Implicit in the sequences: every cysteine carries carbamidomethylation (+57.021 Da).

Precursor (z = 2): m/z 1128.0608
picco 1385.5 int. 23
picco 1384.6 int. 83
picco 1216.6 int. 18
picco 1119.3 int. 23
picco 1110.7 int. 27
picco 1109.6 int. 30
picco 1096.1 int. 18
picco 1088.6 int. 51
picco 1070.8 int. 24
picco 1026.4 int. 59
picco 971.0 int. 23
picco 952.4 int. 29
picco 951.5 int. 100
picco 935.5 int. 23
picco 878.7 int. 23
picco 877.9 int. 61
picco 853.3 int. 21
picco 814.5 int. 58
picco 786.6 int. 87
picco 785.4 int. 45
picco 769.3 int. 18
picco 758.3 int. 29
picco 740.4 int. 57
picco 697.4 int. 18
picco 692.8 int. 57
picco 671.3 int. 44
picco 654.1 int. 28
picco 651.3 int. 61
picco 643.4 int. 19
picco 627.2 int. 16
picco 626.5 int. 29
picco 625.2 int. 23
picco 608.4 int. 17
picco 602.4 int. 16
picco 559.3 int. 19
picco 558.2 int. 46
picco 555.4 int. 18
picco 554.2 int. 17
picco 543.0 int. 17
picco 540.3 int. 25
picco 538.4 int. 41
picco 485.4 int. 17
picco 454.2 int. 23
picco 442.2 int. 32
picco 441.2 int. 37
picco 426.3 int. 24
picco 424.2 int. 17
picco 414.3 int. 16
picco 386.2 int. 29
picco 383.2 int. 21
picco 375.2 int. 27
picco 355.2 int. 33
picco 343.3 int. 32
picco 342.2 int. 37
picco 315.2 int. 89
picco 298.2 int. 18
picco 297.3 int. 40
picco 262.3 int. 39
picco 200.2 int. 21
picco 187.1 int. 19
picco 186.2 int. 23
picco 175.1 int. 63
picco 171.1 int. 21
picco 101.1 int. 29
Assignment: DAQADGLSLPAQHHYLYISR (0.99)
Modified residues: none; Calculated mass: 2254.1131 Da; Mass error: -2.7 ppm; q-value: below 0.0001
What each peak is: 951.5 is y7, 315.2 is b3, 1384.6 is y11, 175.1 is y1, 877.9 is y15^2+, 651.3 is y5, 814.5 is y6, 692.8 is y11^2+, 740.4 is b8-H2O, 1088.6 is y8, 558.2 is b6, 671.3 is b7, 538.4 is y4, 262.3 is y2, 758.3 is b8, 952.4 is y7 isotope, 386.2 is b4, 375.2 is y3, 540.3 is b6-H2O, 1070.8 is y19^2+, 971.0 is y17^2+, 935.5 is y16^2+, 1385.5 is y11 isotope, 1119.3 is p-H2O^2+, 853.3 is b9-H2O, 187.1 is b2, 559.3 is b6 isotope, 1216.6 is y9

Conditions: Source organism: Salmonella phage SPN3US. Sample conditions: material: cells; medium: M9CA medium with glucose. Proteolysis: trypsin. Analysis was carried out on Orbitrap Fusion Lumos. Fragment tolerance: 0.5 m/z.